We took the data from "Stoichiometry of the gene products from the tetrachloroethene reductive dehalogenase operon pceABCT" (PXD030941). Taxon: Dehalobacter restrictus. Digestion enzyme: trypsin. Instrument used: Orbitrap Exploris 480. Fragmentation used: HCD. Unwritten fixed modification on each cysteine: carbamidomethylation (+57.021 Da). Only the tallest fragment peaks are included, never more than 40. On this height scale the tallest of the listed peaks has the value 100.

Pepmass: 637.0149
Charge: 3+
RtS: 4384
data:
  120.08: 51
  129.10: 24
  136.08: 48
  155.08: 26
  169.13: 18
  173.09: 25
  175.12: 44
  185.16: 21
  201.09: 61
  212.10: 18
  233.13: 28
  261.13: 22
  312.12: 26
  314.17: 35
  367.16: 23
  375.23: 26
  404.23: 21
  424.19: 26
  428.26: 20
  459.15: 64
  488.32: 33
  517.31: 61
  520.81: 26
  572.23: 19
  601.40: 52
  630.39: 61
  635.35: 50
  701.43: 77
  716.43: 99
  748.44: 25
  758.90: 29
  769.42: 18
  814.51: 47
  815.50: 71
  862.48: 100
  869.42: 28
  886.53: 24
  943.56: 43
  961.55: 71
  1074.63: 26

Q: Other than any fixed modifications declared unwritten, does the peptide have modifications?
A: Yes. Mods: oxidation on M1.

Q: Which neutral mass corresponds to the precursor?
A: 1908.023 Da, which is the difference m/z − 1.00728 multiplied by 3.

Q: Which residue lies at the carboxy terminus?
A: R = arginine.

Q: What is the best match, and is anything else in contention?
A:
- M[Oxidation]IYFIGAGPGAVDLITVR	99%

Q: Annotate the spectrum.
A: y(1) at 175.12, y(3) at 375.23, y(4) at 488.32, y(5) at 601.40, y(6) at 716.43, y(7) at 815.50, y(8) at 886.53, y(9) at 943.56, y(10)^2+ at 520.81, b(2) at 261.13, b(3) at 424.19, b(8) at 869.42, a(2) at 233.13, internal GPG at 212.10, F immonium at 120.08, Y immonium at 136.08
Probable co-eluting peptide: AEIVNLAEIFR, 2+, precursor 637.86. Ions: b(2) at 201.09, b(3) at 314.17, y(5) at 635.35, y(6) at 748.44, y(7) at 862.48, y(8) at 961.55, y(9) at 1074.63